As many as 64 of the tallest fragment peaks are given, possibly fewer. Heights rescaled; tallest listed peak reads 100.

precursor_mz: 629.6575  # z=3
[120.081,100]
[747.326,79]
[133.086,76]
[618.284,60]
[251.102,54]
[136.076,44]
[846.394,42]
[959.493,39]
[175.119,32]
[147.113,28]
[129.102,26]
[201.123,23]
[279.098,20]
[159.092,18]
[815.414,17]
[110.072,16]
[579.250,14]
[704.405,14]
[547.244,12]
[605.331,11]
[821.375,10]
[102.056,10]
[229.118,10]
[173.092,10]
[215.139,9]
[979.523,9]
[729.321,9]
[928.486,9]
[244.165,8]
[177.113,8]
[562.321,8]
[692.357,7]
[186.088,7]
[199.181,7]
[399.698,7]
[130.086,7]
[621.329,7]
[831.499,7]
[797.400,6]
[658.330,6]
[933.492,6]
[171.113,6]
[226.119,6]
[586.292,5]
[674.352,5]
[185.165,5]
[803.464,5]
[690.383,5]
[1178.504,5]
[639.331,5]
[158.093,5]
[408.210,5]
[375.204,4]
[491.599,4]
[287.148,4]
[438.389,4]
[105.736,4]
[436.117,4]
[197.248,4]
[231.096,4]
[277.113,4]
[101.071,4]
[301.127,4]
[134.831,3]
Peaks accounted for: E immonium 102.056, y1-NH3+ 158.093, W immonium 159.092, y1+ 175.119, b2-H2O+ 226.119, y5-NH3++ 301.127, b7-NH3++ 399.698, b7++ 408.210, y4+ 547.244, y5+ 618.284, y12-NH3++ 692.357, y6-H2O+ 729.321, y6+ 747.326, b7-H2O+ 797.400, b7+ 815.414, y7+ 846.394, b8+ 928.486
Top hit: DKGWINTLLVEAENER - very likely
Molecular formula: C82H131N23O28
Calculated mass: 1885.9534 Da
Precursor mass error: -1.4 ppm
Intensity explained: 33%
Bond coverage: 7 of 15
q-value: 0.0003
Organism: Trypanosoma brucei
Measured neutral mass: 1885.951 Da

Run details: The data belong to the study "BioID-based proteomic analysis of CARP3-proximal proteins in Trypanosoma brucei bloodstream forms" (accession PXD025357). organism=Trypanosoma brucei. The sample: material: cells; time: bloodstream form. Protein digestion was performed with trypsin. Instrument for these spectra: Q Exactive. Fragments with a clear isotope pattern were recalculated as singly charged ions.